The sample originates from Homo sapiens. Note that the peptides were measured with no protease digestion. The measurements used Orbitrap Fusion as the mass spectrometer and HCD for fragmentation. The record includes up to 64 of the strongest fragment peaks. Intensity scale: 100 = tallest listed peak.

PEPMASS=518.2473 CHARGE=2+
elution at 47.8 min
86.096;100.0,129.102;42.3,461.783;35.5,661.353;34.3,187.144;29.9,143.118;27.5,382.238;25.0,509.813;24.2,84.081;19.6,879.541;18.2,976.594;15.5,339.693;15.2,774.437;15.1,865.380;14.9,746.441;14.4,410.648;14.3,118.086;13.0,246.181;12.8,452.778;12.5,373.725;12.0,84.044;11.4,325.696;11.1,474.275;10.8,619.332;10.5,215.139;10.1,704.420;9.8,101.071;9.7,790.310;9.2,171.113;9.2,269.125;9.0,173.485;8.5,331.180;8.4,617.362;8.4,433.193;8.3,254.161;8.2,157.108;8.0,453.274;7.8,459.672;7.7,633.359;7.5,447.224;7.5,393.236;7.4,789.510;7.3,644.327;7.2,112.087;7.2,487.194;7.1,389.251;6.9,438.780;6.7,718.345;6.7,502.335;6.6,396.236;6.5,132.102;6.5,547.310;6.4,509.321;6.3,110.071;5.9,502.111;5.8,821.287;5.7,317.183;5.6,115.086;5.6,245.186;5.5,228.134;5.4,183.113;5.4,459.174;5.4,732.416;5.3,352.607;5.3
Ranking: {"GLM[+15.9949]EDPMKV": 0.99}
Formula: C43H74N10O15S2; Calculated mass: 1034.4777 Da; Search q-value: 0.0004; Source protein: Nuclear receptor corepressor 1 (NCOR1, O75376); Stretches of unproven order: G1-L2, E4-D5, P6-M7
Ions assigned: 84.044 imm(E-H2O), 84.081 imm(K-NH3), 86.096 imm(L/I), 118.086 y1, 143.118 a2, 171.113 b2, 246.181 y2, 433.193 y7^2, 474.275 y4, 718.345 y6, 790.310 b7, 865.380 y7